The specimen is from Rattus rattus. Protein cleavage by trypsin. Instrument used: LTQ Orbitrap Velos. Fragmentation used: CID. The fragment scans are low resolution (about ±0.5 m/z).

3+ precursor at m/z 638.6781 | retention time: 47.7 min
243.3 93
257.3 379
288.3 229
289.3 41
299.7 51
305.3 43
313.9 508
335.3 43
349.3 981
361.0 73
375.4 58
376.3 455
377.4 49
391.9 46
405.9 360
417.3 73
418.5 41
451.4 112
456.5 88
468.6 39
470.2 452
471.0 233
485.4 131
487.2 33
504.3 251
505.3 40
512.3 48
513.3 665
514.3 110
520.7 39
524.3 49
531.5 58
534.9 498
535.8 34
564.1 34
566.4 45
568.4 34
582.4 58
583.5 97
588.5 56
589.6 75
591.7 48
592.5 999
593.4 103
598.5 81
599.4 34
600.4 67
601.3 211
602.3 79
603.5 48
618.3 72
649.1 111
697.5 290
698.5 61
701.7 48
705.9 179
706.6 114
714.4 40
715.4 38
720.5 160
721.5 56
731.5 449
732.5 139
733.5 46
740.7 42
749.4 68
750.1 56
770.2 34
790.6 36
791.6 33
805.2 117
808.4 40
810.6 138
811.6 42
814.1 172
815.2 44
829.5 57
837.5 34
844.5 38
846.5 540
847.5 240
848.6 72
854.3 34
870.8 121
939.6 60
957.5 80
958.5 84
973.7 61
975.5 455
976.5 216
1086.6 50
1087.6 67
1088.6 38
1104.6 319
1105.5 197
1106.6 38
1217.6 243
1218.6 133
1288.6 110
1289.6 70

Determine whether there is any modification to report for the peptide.
Yes (an iTRAQ 8-plex tag on the N-terminus).

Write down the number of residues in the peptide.
Residue count: 14.

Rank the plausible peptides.
(itraq8)-AHLALEEDLNSEIR, probability 0.99

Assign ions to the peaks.
257.3 is b(2)^2+ | 288.3 is y(2) | 313.9 is b(3)^2+ | 349.3 is b(4)^2+ | 376.3 is b(1) | 377.4 is b(1) isotope | 405.9 is b(5)^2+ | 417.3 is y(3) | 470.2 is b(6)^2+ | 485.4 is a(2) | 504.3 is y(4) | 505.3 is y(4) isotope | 513.3 is b(2) | 514.3 is b(2) isotope | 534.9 is b(7)^2+ | 583.5 is b(8)-H2O^2+ | 592.5 is b(8)^2+ | 598.5 is a(3) | 601.3 is y(5)-NH3 | 602.3 is y(5)-NH3 isotope | 618.3 is y(5) | 649.1 is b(9)^2+ | 697.5 is b(4) | 698.5 is b(4) isotope | 705.9 is b(10)^2+ | 714.4 is y(6)-NH3 | 731.5 is y(6) | 732.5 is y(6) isotope | 749.4 is b(11)^2+ | 810.6 is b(5) | 811.6 is b(5) isotope | 814.1 is b(12)^2+ | 846.5 is y(7) | 847.5 is y(7) isotope | 870.8 is b(13)^2+ | 939.6 is b(6) | 957.5 is y(8)-H2O | 958.5 is y(8)-NH3 | 975.5 is y(8) | 976.5 is y(8) isotope | 1086.6 is y(9)-H2O | 1087.6 is y(9)-NH3 | 1088.6 is y(9)-NH3 isotope | 1104.6 is y(9) | 1105.5 is y(9) isotope | 1217.6 is y(10) | 1218.6 is y(10) isotope | 1288.6 is y(11) | 1289.6 is y(11) isotope